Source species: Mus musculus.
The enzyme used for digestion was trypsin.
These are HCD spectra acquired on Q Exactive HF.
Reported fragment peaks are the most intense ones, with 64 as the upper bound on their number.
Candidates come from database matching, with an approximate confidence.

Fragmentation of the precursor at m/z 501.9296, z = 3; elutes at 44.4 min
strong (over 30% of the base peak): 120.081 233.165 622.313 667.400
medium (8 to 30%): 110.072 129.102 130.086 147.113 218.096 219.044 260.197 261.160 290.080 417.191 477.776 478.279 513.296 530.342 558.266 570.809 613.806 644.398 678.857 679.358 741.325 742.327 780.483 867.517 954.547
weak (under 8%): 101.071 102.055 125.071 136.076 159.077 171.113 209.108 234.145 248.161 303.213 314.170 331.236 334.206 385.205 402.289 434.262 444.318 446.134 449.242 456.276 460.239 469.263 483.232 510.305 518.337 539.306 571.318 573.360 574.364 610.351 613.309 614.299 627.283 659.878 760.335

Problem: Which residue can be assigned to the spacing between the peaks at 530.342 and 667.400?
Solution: Taking the difference yields 137.058, in agreement with histidine (H), residue mass 137.059.

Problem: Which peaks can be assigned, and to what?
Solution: 147.113 y1 +K | 303.213 y2 +R | 530.342 y4 +QV | 667.400 y5 +H | 334.206 y5++ | 780.483 y6 +L | 867.517 y7 +S | 434.262 y7++ | 954.547 y8 +S | 477.776 y8++ | 513.296 y9++ +A | 570.809 y10++ +D | 622.313 y11++ +C | 678.857 y12++ +I | 261.160 b2 +FI | 129.102 y1-H2O | 130.086 y1-NH3 | 469.263 y8-NH3++ | 613.309 y11-H2O++ | 613.806 y11-NH3++ | 233.165 a2 | 159.077 internal AS | 219.044 internal CD | 290.080 internal CDA | 478.279 internal LHQV | 101.071 immonium Q | 110.072 immonium H | 120.081 immonium F | 679.358 y12++ 13C

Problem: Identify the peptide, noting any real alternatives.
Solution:
* FICDASSLHQVRK - secure, 99%

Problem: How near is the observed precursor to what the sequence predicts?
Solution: That is an error of +0.4 ppm, since the calculated m/z is 501.9294.

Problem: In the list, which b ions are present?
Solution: b2.

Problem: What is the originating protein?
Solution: Translational activator of cytochrome c oxidase 1 (Taco1, Q8K0Z7), residues 229 to 241.

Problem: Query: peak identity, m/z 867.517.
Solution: m/z 867.517 is due to y7, that is, the last 7 residues (SLHQVRK), charge 1+.